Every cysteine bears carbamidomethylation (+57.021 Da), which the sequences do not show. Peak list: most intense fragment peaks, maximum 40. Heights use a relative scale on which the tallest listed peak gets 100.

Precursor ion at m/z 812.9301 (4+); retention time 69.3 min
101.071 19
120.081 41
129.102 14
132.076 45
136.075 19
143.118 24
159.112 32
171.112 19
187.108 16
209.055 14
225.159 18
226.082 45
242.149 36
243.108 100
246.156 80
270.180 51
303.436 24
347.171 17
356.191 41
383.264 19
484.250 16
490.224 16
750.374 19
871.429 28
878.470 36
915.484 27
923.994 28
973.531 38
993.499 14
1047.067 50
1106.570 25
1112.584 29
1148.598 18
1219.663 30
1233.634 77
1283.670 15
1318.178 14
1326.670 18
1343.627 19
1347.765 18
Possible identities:
1. NQLQLSVGNAMFVQEELKLLDKFIEDAR (confidence 0.99)
PTMs: none; Error: +0.1 ppm; Cleavages seen: 17 of 27; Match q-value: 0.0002; Neutral mass: 3247.691 Da; Residues the ladder does not order: N1-Q2, S6-V7, G8-A10, Q14-L17, F23-I24, E25-D26, A27-R28
Matched peaks: 246.156: y2, 490.224: y4, 750.374: y6, 878.470: y7, 993.499: y8, 1106.570: y9, 1219.663: y10, 1347.765: y11, 923.994: y15++, 973.531: y16++, 1047.067: y17++, 1112.584: y18++, 1233.634: y21++, 1326.670: y23++, 243.108: b2, 356.191: b3, 484.250: b4, 915.484: y15-NH3++, 1318.178: y23-NH3++, 226.082: b2-NH3, 159.112: internal SV-CO, 187.108: internal SV, 242.149: internal QL, 101.071: immonium Q, 120.081: immonium F

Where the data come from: Enzymatic digestion was performed using trypsin. Measurements were performed with Q Exactive HF-X as the instrument.